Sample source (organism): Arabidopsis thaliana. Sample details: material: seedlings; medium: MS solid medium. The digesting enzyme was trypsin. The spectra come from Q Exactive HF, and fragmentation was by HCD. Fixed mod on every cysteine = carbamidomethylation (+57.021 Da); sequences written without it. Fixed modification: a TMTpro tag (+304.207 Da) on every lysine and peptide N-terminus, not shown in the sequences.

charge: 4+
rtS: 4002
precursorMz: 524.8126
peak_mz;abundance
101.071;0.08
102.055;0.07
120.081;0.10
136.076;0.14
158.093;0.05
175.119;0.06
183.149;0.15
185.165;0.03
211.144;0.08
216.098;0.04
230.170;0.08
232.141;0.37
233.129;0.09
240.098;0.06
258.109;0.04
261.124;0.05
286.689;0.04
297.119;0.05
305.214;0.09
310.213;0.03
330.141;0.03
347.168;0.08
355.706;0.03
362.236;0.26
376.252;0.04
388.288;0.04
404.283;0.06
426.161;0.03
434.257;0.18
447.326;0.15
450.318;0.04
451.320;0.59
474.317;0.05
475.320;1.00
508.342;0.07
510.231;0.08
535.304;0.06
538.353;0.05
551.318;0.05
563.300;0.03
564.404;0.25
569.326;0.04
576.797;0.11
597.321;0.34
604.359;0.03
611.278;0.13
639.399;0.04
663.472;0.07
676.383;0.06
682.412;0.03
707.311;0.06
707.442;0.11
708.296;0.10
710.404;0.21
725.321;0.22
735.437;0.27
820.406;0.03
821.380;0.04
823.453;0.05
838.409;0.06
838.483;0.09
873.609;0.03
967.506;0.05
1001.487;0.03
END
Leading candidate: EYIQEQGAPIVIK 99%
Formula: C84[13C]14H160N18[15N]4O27; Theoretical neutral mass: 2095.2174 Da; Mass error: +1.8 ppm; Share of listed intensity explained: 31%; Cleavages seen: 8 of 12; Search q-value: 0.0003; Measured neutral mass: 2095.221 Da
Interpreted peaks:
imm. Q 101.071
imm. E 102.055
imm. Y 136.076
intact tag 305.214
int. PIV 310.213
b1 434.257
y1 451.320
y2 564.404
a2 569.326
b2 597.321
y3 663.472
a3 682.412
b3 710.404
y5 873.609
b5 967.506
Another precursor seems to contribute: GIPYLNTYDGR (3+), giving y1 175.119, y2 232.141, y3 347.168, b2 475.320, y4 510.231, y5 611.278, y6 725.321, b4 735.437, y7 838.409